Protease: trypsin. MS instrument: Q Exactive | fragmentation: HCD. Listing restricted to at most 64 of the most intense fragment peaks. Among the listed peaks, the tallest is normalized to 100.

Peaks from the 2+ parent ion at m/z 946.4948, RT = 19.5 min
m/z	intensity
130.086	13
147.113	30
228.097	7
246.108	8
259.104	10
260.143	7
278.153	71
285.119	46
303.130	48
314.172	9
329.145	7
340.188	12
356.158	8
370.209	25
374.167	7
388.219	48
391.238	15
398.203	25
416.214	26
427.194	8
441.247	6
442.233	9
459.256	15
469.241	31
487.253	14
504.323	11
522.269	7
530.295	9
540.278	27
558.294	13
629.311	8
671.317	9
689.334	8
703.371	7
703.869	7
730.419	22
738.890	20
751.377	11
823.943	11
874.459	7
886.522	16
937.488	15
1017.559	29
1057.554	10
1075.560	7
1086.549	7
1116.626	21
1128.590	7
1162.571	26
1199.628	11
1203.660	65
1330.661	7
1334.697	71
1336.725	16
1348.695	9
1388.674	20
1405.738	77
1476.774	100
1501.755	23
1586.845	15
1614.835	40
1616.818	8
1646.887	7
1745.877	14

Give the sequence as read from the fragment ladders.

Precursor: m/z 946.4948; charge: 2+; neutral mass: 1890.975 Da.

Reading the y ions from the C-terminus, with water plus a proton (19.018) as the start:
y1 147.113: +128.095 = K
y2 278.153: +131.040 = M
y3 391.238: +113.085 = L/I
y4 504.323: +113.085 = L/I
y6 730.419: +226.096 = perhaps E + P (order unknown)
y7 886.522: +156.103 = R
y8 1017.559: +131.037 = M
y9 1116.626: +99.067 = V
y10 1203.660: +87.034 = S
y11 1334.697: +131.037 = M
y12 1405.738: +71.041 = A
y13 1476.774: +71.036 = A
y15 1646.887: +170.113 = perhaps A + V, or G + L/I (order unknown)
Last y ion to MH+: 245.10 = perhaps M + N (order unknown)

Reading the b ions from the N-terminus, with a proton (1.007) as the start:
b ion 246.108: +245.101 = perhaps M + N (order unknown)
b ion 303.130: +57.022 = G
b ion 416.214: +113.084 = L/I
b ion 487.253: +71.039 = A
b ion 558.294: +71.041 = A
b ion 689.334: +131.040 = M
b ion 1162.571: +473.237 = a gap, not read here
b ion 1388.674: +226.103 = perhaps E + P (order unknown)
b ion 1501.755: +113.081 = L/I
b ion 1614.835: +113.080 = L/I
b ion 1745.877: +131.042 = M
Subtract the last b ion from the whole peptide (MH+, less water): 128.09 = K

Result: {245.101}GLAAMSVMR{226.103}LLMK, incomplete where a mass is shown. I and L are not distinguished.

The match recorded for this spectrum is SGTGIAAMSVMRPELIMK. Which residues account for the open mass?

SGT accounts for the 245.101 gap (calc. 245.101).
PE accounts for the 226.103 gap (calc. 226.095).
Whole peptide: calculated 1890.973 Da, measured 1890.975.

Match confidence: 0.99
Labelled peaks:
147.11 y1
278.15 y2
391.24 y3
504.32 y4
730.42 y6
886.52 y7
1017.56 y8
1116.63 y9
1203.66 y10
1334.70 y11
1405.74 y12
703.37 y12 2+
1476.77 y13
738.89 y13 2+
1646.89 y15
823.94 y15 2+
874.46 y16 2+
246.11 b3
303.13 b4
416.21 b5
487.25 b6
558.29 b7
689.33 b8
1162.57 b12
1388.67 b14
1501.76 b15
751.38 b15 2+
1614.84 b16
1745.88 b17
130.09 y1-NH3
260.14 y2-H2O
228.10 b3-H2O
285.12 b4-H2O
398.20 b5-H2O
469.24 b6-H2O
540.28 b7-H2O
671.32 b8-H2O
388.22 a5
459.26 a6
530.30 a7
1586.85 a16
937.49 p-H2O 2+
340.19 internal-PEL
703.87 y12 2+ M+1